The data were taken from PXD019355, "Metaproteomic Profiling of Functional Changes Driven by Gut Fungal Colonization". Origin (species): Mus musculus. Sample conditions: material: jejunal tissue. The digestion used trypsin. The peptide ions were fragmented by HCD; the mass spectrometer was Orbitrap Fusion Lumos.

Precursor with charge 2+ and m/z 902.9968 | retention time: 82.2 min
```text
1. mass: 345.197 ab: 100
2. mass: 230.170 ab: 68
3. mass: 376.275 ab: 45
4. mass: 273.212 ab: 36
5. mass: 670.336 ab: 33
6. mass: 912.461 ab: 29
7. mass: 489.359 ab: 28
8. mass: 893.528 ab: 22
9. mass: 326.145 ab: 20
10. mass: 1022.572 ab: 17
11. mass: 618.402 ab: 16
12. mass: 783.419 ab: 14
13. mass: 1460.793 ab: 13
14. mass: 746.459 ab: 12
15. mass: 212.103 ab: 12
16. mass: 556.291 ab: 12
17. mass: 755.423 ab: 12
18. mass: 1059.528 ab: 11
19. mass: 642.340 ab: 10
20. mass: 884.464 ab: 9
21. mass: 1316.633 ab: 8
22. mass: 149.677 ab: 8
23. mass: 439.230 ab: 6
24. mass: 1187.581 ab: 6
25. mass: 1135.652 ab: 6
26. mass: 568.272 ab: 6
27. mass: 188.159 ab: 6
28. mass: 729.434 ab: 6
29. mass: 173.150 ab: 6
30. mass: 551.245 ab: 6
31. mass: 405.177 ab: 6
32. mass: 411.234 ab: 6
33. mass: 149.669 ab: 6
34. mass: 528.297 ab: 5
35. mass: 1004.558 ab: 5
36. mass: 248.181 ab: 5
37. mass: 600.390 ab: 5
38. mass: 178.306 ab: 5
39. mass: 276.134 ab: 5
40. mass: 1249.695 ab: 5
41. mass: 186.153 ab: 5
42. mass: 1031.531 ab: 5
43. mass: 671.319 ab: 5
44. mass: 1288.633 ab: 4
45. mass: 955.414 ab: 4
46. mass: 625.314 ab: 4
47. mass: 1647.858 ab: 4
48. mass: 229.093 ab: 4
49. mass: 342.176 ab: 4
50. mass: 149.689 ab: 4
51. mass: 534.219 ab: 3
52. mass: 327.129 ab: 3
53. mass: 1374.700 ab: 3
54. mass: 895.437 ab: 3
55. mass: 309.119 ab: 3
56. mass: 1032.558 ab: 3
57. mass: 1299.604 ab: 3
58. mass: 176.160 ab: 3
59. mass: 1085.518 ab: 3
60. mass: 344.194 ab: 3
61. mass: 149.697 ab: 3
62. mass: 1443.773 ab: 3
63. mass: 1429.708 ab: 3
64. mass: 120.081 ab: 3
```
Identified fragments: 120.081 -> imm F; 212.103 -> int PN; 229.093 -> int NN; 230.170 -> cleaved tag; 276.134 -> int FQ; 326.145 -> int PNN; 342.176 -> int NNL; 345.197 -> b1; 376.275 -> y1; 405.177 -> int EFQ; 439.230 -> int PNNL; 489.359 -> y2; 528.297 -> a3; 534.219 -> int EFQE; 556.291 -> b3; 568.272 -> int PNNLE; 600.390 -> y3-H2O; 618.402 -> y3; 642.340 -> a4; 670.336 -> b4; 729.434 -> y4-NH3; 746.459 -> y4; 755.423 -> a5; 783.419 -> b5; 884.464 -> a6; 893.528 -> y5; 895.437 -> b6-NH3; 912.461 -> b6; 1004.558 -> y6-H2O; 1022.572 -> y6; 1031.531 -> a7; 1059.528 -> b7; 1135.652 -> y7; 1187.581 -> b8; 1249.695 -> y8; 1288.633 -> a9; 1299.604 -> b9-NH3; 1316.633 -> b9; 1429.708 -> b10; 1443.773 -> y10-NH3; 1460.793 -> y10
Putative peptide: (+229.16)-DPNNLEFQEIK(+229.16) (prob. 99%)
PTMs: a TMT 6/10/11-plex tag on the N-terminus and a TMT 6/10/11-plex tag on K11; Theoretical neutral mass: 1803.9773 Da; Explained intensity: 82%; Bonds covered: 9 of 10; Residues whose order the peaks leave open: P2-N3